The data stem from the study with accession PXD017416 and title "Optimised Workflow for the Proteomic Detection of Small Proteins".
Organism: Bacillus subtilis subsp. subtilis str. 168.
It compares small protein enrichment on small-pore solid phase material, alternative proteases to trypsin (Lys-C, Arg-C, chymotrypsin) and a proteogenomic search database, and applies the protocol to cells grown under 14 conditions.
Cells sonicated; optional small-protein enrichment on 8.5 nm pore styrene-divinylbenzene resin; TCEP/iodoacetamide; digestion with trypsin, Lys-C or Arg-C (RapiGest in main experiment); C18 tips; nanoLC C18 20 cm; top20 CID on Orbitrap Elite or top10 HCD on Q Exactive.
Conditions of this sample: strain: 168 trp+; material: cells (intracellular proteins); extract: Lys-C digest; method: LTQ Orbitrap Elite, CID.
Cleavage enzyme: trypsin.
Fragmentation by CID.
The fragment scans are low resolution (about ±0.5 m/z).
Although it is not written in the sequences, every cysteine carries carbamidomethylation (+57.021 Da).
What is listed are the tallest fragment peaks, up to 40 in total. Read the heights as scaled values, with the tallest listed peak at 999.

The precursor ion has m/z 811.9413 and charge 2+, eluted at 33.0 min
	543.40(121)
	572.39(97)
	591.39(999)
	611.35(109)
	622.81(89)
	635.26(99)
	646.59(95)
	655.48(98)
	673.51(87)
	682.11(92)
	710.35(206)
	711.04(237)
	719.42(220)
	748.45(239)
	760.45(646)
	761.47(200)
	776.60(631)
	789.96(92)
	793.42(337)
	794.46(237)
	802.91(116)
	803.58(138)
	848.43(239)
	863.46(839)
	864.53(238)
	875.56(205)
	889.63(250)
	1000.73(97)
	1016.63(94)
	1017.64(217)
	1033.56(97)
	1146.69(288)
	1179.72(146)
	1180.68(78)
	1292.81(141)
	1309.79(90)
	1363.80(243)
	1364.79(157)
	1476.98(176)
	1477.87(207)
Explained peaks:
- 572.39: y6
- 622.81: y12 2+
- 635.26: b5
- 655.48: y7-H2O
- 673.51: y7
- 748.45: b6
- 760.45: y8
- 761.47: y8 isotope
- 802.91: parent-H2O 2+
- 863.46: b7
- 864.53: b7 isotope
- 875.56: y9
- 1033.56: b9-H2O
- 1179.72: b11
- 1180.68: b11 isotope
- 1292.81: b12
- 1363.80: b13
- 1364.79: b13 isotope
- 1476.98: b14
Suggested sequence: YSERVLN(deam)STGALALK
Reliability: confident
Mods: deamidation on N7
Calculated mass: 1621.8675 Da
Precursor error: +0.3 ppm
Intensity explained: 44%
Bond coverage: 10 of 14
Protein match: Dihydrolipoyl dehydrogenase (pdhD, P21880)
Residues: 159-173
Observed mass: 1621.868 Da
Residues the ladder does not order: Y1-E3, R4-V5, G10-A11